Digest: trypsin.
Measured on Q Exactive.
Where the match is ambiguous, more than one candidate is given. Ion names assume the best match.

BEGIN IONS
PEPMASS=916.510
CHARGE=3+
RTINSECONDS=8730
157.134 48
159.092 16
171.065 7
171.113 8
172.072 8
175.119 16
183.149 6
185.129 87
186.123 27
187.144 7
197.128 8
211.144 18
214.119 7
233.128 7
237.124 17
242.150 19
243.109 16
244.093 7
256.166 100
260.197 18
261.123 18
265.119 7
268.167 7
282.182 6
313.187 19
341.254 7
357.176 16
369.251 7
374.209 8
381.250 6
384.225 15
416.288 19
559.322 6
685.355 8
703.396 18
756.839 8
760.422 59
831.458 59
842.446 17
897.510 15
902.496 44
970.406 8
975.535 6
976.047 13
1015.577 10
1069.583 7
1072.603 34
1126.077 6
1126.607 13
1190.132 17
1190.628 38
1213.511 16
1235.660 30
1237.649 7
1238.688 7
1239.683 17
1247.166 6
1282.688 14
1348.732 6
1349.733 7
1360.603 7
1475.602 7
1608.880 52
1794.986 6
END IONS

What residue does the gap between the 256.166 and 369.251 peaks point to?
Between the peaks lies a gap of 113.085, matching leucine or isoleucine (L/I), for which the residue mass is 113.084.

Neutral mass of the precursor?
Mass (neutral) 2746.508 Da, computed as (m/z − 1.00728) × 3.

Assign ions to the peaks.
a2 at 157.134, internal LG at 171.113, b2 at 185.129, internal GK at 186.123, internal GVG at 214.119, internal PY-CO at 233.128, internal ALG at 242.150, internal GAD at 244.093, b3 at 256.166, y2 at 260.197, internal PY at 261.123, internal ALGA at 313.187, y3-H2O at 341.254, internal LGAD at 357.176, b4 at 369.251, internal PYL at 374.209, y4 at 416.288, y7 at 703.396, y8 at 760.422, y9 at 831.458, y10 at 902.496, y20++ at 975.535, y11 at 1015.577, y12 at 1072.603, y25++ at 1190.132, y25++ isotope at 1190.628, y13 at 1235.660, y14 at 1348.732, y14 isotope at 1349.733, y16 at 1608.880

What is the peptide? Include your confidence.
ALALGADSVGVGKPYLYGLAAGGTEGVIK (0.90)

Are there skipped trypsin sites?
No, none.

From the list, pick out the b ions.
b2, b3 and b4.

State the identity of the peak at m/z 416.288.
m/z 416.288 represents y4, namely the last 4 residues (GVIK), charge 1+.

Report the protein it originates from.
L-lactate dehydrogenase (THAPSDRAFT_3353, B8BXJ5, Thalassiosira pseudonana), residues 346 to 374; it is shared, with other genes numbering 2.